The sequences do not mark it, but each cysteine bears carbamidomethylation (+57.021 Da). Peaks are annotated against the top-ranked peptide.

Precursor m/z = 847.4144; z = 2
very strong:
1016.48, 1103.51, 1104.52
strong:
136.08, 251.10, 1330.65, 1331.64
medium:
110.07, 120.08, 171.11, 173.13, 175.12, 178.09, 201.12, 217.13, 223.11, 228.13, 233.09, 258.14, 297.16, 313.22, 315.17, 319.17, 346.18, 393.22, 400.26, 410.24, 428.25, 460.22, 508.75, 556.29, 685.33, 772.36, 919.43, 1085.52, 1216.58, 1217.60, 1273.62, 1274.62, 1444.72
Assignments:
imm(F) 120.08
imm(Y) 136.08
internal-IG 171.11
internal-SI-CO 173.13
y1 175.12
internal-SI 201.12
a2 223.11
internal-IGG 228.13
b2-H2O 233.09
b2 251.10
internal-SIG 258.14
internal-SIGG 315.17
b3-H2O 346.18
y3 393.22
y7 2+ 460.22
y8 2+ 508.75
y4 556.29
y5 685.33
y6 772.36
y7 919.43
y8 1016.48
y9-H2O 1085.52
y9 1103.51
y9 isotope 1104.52
y10 1216.58
y11 1273.62
y11 isotope 1274.62
y12 1330.65
y12 isotope 1331.64
Candidate: YSIGGLSPFSEYAFR, 0.99
Elemental formula: C80H112N18O23; Calculated mass: 1692.8148 Da; Precursor mass error: -0.3 ppm; Intensity explained: 87%

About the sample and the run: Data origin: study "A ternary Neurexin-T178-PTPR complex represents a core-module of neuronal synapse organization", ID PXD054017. The study covers Mus musculus and Rattus norvegicus. Sample details: genotype: T178B knockdown (shRNA); treatment: affinity purification with anti-PTPRS; method: Q Exactive HF-X, HCD top25. The proteins had been digested by trypsin.